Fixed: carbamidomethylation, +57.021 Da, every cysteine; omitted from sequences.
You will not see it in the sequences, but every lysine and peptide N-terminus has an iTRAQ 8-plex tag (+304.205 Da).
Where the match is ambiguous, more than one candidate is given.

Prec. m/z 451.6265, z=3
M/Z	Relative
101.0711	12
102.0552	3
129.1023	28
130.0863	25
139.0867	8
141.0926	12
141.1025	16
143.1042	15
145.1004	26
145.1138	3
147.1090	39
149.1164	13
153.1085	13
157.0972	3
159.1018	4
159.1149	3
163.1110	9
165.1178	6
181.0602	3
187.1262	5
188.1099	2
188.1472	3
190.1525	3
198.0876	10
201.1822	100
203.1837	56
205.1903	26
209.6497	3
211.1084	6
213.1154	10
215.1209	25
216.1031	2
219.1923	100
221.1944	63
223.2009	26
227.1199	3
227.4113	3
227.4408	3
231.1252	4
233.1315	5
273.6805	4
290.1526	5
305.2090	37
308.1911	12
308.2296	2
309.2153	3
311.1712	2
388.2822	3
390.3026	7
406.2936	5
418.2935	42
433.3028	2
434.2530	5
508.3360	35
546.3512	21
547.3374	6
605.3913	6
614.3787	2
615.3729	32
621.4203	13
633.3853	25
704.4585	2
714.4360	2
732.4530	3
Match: LQSVLGK (probable, 95%)
Modified residues: only the fixed ones
Molecular formula: C47[13C]14H109N15[15N]2O16
Precursor error: -5.3 ppm
Explained intensity: 25%
Protein: Dynactin subunit 2 (DCTN2, A0A8C2S559)
Protein's organism: Capra hircus
Marked peaks: 418.2935 (b1); 305.2090 (whole tag); 508.3360 (y2); 615.3729 (b3-H2O); 633.3853 (b3); 546.3512 (b2); 621.4203 (y3); 101.0711 (Imm-Q); 390.3026 (a1); 605.3913 (a3); 732.4530 (b4); 714.4360 (b4-H2O); 704.4585 (a4); 433.3028 (y1-H2O)

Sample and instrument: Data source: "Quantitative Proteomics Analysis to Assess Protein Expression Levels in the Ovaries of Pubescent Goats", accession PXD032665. The biological source of the sample is Capra hircus. Recorded for this sample: strain: Anhui white goat; material: ovary; itraq mix: prepubertal and pubertal ovaries. Proteins were proteolysed with trypsin. What were the spectra measured on? Q Exactive HF.